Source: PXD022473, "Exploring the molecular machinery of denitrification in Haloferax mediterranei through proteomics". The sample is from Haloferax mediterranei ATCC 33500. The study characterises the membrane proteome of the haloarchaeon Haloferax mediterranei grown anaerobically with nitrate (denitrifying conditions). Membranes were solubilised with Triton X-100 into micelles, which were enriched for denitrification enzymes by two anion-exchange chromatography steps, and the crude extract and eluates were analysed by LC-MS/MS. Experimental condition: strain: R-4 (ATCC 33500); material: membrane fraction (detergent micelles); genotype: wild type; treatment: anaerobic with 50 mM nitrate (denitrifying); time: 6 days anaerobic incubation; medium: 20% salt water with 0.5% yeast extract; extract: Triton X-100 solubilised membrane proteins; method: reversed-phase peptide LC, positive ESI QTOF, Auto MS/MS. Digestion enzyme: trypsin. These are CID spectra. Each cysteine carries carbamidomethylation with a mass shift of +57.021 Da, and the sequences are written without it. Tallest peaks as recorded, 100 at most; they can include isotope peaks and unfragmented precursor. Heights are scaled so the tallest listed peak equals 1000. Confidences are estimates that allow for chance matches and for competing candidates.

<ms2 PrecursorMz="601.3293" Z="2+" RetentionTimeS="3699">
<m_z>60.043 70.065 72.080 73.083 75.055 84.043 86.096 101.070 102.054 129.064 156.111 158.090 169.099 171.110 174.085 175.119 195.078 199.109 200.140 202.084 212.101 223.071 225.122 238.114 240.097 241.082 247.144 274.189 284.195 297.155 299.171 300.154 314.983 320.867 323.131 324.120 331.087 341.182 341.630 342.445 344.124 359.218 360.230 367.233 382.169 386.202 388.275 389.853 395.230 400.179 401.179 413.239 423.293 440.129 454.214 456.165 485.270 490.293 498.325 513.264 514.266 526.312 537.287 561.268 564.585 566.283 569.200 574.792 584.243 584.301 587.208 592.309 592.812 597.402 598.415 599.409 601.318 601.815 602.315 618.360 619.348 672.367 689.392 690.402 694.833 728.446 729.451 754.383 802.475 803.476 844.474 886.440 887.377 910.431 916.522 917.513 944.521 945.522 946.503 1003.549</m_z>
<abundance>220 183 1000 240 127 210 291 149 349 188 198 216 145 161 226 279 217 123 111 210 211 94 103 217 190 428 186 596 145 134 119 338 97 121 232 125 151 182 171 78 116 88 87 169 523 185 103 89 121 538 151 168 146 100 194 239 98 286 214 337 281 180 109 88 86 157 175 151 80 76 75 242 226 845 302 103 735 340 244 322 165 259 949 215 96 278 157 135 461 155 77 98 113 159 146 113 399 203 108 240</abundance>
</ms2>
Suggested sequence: [Formyl]-AVSNLAQTTLR (prob. 90%)
Elemental formula: C50H88N16O18
Intensity explained: 34%
Bond coverage: 7 of 10
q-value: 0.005
Source protein: Phosphoesterase (hflC, I3R2N0)
Protein's organism: Haloferax mediterranei
Residues whose order the peaks leave open: A1-V2, T8-L10
Labelled peaks: imm V at 72.080; imm Q-NH3 at 84.043; imm L/I at 86.096; imm Q at 101.070; y1-NH3 at 158.090; a2 at 171.110; y1 at 175.119; b2 at 199.109; NLA internal at 299.171; b4-H2O at 382.169; SNLA internal at 386.202; b4 at 400.179; b4 iso1 at 401.179; a5 at 485.270; y4 at 490.293; b5 at 513.264; b6-H2O at 566.283; b6 at 584.301; y5 at 618.360; y6-NH3 at 672.367; y6 at 689.392; y7 at 802.475; y7 iso1 at 803.476; y8 at 916.522; y9 at 1003.549